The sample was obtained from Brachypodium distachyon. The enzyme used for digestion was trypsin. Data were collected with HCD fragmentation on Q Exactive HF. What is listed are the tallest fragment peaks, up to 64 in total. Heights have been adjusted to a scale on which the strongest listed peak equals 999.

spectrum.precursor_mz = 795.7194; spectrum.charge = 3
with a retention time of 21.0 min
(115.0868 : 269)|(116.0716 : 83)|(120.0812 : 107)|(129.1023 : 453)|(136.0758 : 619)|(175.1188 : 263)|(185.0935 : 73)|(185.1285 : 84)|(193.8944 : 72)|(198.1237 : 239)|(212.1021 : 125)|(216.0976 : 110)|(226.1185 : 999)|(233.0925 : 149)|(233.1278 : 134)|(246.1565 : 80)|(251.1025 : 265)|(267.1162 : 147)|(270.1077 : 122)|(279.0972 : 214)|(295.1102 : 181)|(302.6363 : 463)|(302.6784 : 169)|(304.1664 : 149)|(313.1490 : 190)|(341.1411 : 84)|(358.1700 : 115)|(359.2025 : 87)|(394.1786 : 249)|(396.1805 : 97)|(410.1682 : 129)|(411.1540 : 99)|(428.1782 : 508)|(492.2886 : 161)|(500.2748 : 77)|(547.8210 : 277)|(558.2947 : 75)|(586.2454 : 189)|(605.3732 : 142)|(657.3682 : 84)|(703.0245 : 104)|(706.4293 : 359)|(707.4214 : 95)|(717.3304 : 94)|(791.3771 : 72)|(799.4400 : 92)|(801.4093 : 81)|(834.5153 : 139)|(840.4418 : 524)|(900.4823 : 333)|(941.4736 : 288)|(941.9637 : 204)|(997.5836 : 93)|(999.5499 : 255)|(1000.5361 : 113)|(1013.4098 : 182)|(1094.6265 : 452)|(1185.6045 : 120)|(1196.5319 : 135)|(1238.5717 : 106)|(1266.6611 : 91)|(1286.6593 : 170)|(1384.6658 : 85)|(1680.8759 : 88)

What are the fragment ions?
y(1) +R: 175.1188
y(2) +A: 246.1565
y(4) +FV: 492.2886
y(5) +L: 605.3732
y(6) +T: 706.4293
y(7) +K: 834.5153
y(8) +Y: 997.5836
y(9) +P: 1094.6265
y(9)++: 547.8210
y(11) +GD: 1266.6611
y(15)++: 840.4418
y(17)++ +SD: 941.4736
y(19)+++ +PQ: 703.0245
b(2) +YD: 279.0972
a(2): 251.1025
internal GDP: 270.1077
internal PQS: 313.1490
internal DPQS: 428.1782
internal PNTTGD: 586.2454
F immonium: 120.0812
Y immonium: 136.0758

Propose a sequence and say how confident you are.
1. YDPQSDPNTTGDPYKTLFVAR - 99%